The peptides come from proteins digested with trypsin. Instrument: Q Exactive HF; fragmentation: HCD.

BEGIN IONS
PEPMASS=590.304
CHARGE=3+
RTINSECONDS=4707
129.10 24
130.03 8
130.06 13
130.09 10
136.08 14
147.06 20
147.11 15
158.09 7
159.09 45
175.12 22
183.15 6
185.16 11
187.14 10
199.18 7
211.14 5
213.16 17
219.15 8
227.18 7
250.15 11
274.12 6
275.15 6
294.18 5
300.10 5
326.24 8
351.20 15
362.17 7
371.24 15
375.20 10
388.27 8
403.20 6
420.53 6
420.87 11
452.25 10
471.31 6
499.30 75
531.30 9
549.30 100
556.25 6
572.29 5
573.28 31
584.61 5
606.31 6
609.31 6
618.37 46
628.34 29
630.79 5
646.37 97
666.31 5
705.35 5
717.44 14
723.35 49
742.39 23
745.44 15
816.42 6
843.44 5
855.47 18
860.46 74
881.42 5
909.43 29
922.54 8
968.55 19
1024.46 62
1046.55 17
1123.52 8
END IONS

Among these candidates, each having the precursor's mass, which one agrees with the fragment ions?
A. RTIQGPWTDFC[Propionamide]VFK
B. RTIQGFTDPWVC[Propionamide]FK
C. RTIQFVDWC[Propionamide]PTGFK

RTIQFVDWC[Propionamide]PTGFK (C). Looking at matched b and y ions, we get 5 for A, 5 for B and 17 for C.

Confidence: 90%
Labelled peaks: y1-H2O+ = 129.10, y1-NH3+ = 130.09, y1+ = 147.11, imm. W = 159.09, b4++ = 250.15, y5++ = 275.15, y2+ = 294.18, y3+ = 351.20, internal FVD = 362.17, b3+ = 371.24, internal QFV = 375.20, internal PTGF = 403.20, y4+ = 452.25, a4+ = 471.31, b4+ = 499.30, y5-H2O+ = 531.30, y5+ = 549.30, a5+ = 618.37, b5+ = 646.37, y6-H2O+ = 705.35, a6+ = 717.44, y6+ = 723.35, b6+ = 745.44, b7-NH3+ = 843.44, b7+ = 860.46, y7+ = 909.43, y8+ = 1024.46, b8+ = 1046.55, y9+ = 1123.52